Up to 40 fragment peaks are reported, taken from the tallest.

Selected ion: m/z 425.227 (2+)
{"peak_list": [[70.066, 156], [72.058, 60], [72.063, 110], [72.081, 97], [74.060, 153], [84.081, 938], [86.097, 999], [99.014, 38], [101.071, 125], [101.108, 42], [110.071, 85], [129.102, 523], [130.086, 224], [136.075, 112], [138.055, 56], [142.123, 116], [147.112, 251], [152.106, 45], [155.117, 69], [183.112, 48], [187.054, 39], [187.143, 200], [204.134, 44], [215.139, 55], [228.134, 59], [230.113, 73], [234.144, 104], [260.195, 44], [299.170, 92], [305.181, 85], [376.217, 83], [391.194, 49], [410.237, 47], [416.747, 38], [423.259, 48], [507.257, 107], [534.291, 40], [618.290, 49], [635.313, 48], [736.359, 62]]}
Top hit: LTQMAASK
Reliability: very strong
Competing matches: none
Elemental formula: C35H64N10O12S
Protein match: Putative Outer membrane lipoprotein carrier protein LolA (NITMOv2_0491, A0A0K2G8L8)
Protein's organism: Nitrospira moscoviensis
Neutral mass: 848.439 Da
Residues whose order the peaks leave open: none
Assigned peaks:
* 74.060 = imm. T
* 84.081 = imm. K-NH3
* 86.097 = imm. L/I
* 101.071 = imm. Q
* 101.108 = imm. K
* 129.102 = y1-H2O
* 130.086 = y1-NH3
* 147.112 = y1
* 187.143 = a2
* 215.139 = b2
* 230.113 = internal-TQ
* 234.144 = y2
* 305.181 = y3
* 376.217 = y4
* 507.257 = y5
* 618.290 = y6-NH3
* 635.313 = y6
* 736.359 = y7

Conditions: Source species: Nitrospira moscoviensis. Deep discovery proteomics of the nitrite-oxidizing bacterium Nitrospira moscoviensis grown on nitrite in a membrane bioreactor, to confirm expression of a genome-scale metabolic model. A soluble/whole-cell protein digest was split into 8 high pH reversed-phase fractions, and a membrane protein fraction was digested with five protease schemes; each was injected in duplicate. Sample details: run type: fraction series; strain: M-1; genome: NZ_CP011801.1; material: cells; medium: NOB mineral salts medium with nitrite; setting: membrane bioreactor, steady state; extract: soluble protein fraction, high pH reversed-phase fractionated; fraction: high pH fraction 3. The digest was prepared with trypsin. The peptides were measured on Q Exactive.